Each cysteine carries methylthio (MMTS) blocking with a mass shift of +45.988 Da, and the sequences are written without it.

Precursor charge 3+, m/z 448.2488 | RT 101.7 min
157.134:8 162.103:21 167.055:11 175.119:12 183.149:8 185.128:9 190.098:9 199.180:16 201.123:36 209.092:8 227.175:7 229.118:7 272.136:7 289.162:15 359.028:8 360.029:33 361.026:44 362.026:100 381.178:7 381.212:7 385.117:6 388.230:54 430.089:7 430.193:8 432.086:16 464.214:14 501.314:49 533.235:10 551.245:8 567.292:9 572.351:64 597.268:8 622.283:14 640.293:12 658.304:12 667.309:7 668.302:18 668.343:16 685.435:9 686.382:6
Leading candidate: EPATTSALALVNR - 0.99
Modifications: none; Explained intensity: 35%; Protein: Aurora kinase B (Aurkb, O70126); Neutral mass: 1341.725 Da; Order taken from the database: E1-A7
Matched peaks: 572.351 = y5 | 388.230 = y3 | 501.314 = y4 | 289.162 = y2 | 658.304 = b7 | 640.293 = b7-H2O | 175.119 = y1 | 685.435 = y6 | 209.092 = b2-H2O | 272.136 = y2-NH3 | 381.178 = b4-H2O

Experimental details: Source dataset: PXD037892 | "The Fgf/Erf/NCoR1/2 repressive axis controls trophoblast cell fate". The sample under study is from Mus musculus. Sample details: strain: TSGFP trophoblast stem cell line; material: trophoblast stem cells; genotype: Tbl1x-3xFlag overexpression; treatment: PD0325901; dose: 3 µM; extract: anti-FLAG co-immunoprecipitation of nuclear extract, on-bead digest; method: Orbitrap Fusion Lumos. Digested with trypsin. The spectra were recorded with HCD fragmentation.